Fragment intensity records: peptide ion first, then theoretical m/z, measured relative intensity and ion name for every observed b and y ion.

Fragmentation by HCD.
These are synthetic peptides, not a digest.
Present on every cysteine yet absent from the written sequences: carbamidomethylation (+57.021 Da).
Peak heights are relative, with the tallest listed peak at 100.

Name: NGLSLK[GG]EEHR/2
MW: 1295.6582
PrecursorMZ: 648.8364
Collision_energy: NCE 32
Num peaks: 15
172.0717 42 b(2)
175.1190 32 y(1)
285.1557 37 b(3)
312.1779 28 y(2)
372.1878 14 b(4)
441.2205 12 y(3)
463.2462 10 y(6) 2+
506.7621 18 y(7) 2+
563.3042 11 y(8) 2+
570.2631 35 y(4)
591.8149 23 y(9) 2+
812.4009 37 y(5)
925.4850 33 y(6)
1012.5170 100 y(7)
1122.5538 7 b(9)

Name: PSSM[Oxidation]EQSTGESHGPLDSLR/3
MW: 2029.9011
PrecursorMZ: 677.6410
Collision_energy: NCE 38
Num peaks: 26
175.1190 31 y(1)
185.0921 16 b(2)
272.1241 5 b(3)
288.2030 2 y(2)
375.2350 46 y(3)
419.1595 5 b(4)
447.7432 13 y(8) 2+
490.2620 9 y(4)
491.2592 8 y(9) 2+
548.2021 5 b(5)
584.2913 2 y(11) 2+
603.3461 5 y(5)
634.8151 7 y(12) 2+
676.2607 6 b(6)
700.3988 41 y(6)
742.3604 2 y(14) 2+
757.4203 100 y(7)
806.8817 8 y(15) 2+
880.3994 5 y(16) 2+
894.4792 19 y(8)
967.4315 2 y(18) 2+
981.5112 19 y(9)
1110.5538 6 y(10)
1167.5753 14 y(11)
1268.6229 8 y(12)
1355.6550 13 y(13)

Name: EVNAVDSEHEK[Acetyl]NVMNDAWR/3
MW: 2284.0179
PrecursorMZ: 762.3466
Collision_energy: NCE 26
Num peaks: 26
175.1190 7 y(1)
229.1183 11 b(2)
343.1612 8 b(3)
361.1983 1 y(2)
396.6765 2 y(6) 2+
414.1983 8 b(4)
432.2354 7 y(3)
513.2667 2 b(5)
547.2623 5 y(4)
661.3052 16 y(5)
721.3357 14 y(11) 2+
785.8570 2 y(12) 2+
792.3458 27 y(6)
829.3730 18 y(13) 2+
886.8865 100 y(14) 2+
891.4141 8 y(7)
927.4022 6 b(16) 2+
936.4207 79 y(15) 2+
962.9207 2 b(17) 2+
971.9392 40 y(16) 2+
981.4272 5 b(9)
1005.4571 12 y(8)
1028.9607 87 y(17) 2+
1175.5626 7 y(9)
1304.6052 7 y(10)
1394.6183 2 b(12)

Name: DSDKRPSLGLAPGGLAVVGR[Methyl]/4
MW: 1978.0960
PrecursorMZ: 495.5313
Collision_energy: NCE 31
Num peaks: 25
173.1159 2 y(3) 2+
189.1346 8 y(1)
222.6501 5 y(4) 2+
246.1561 25 y(2)
258.1686 2 y(5) 2+
345.2245 82 y(3)
420.2585 4 y(9) 2+
432.2299 3 b(13) 3+
444.2929 69 y(4)
478.7434 1 b(9) 2+
515.3300 71 y(5)
535.2855 7 b(10) 2+
570.8040 48 b(11) 2+
619.3304 3 b(12) 2+
628.4141 2 y(6)
647.8411 12 b(13) 2+
676.3519 100 b(14) 2+
685.4355 2 y(7)
732.8939 38 b(15) 2+
742.4570 6 y(8)
768.4125 19 b(16) 2+
956.4796 1 b(9)
1069.5636 5 b(10)
1140.6007 27 b(11)
1351.6964 4 b(14)

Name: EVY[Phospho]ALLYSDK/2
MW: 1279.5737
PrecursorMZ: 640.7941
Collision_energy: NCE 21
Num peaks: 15
147.1128 2 y(1)
229.1183 6 b(2)
262.1397 6 y(2)
349.1718 61 y(3)
472.1479 2 b(3)
512.2351 100 y(4)
526.7386 8 y(8) 2+
543.1851 1 b(4)
576.2728 3 y(9) 2+
625.3192 56 y(5)
656.2691 4 b(5)
738.4033 17 y(6)
769.3532 5 b(6)
809.4404 12 y(7)
1052.4700 23 y(8)

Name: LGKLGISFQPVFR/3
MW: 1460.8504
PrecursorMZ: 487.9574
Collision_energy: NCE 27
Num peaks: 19
171.1128 2 b(2)
175.1190 3 y(1)
259.6579 15 y(4) 2+
299.2078 2 b(3)
322.1874 5 y(2)
408.7525 2 b(8) 2+
412.2918 2 b(4)
421.2558 4 y(3)
469.3133 3 b(5)
472.7818 4 b(9) 2+
518.3085 100 y(4)
582.3973 8 b(6)
646.3671 12 y(5)
669.4294 11 b(7)
674.8904 4 y(12) 2+
793.4355 2 y(6)
816.4978 10 b(8)
880.4676 2 y(7)
944.5564 3 b(9)

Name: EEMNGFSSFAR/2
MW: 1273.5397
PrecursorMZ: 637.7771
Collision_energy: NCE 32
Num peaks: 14
175.1190 15 y(1)
246.1561 14 y(2)
259.0925 52 b(2)
390.1329 3 b(3)
393.2245 15 y(3)
480.2565 33 y(4)
561.1973 1 b(5)
567.2885 100 y(5)
573.2559 1 y(10) 2+
714.3569 33 y(6)
771.3784 83 y(7)
885.4213 75 y(8)
1016.4619 44 y(9)
1145.5044 3 y(10)

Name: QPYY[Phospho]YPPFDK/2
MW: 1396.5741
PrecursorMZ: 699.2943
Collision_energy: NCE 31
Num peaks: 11
147.1128 15 y(1)
226.1186 2 b(2)
262.1397 20 y(2)
409.2082 5 y(3)
506.2609 30 y(4)
586.7386 9 y(8) 2+
603.3137 100 y(5)
635.2650 7 y(9) 2+
766.3770 25 y(6)
1009.4067 10 y(7)
1172.4700 13 y(8)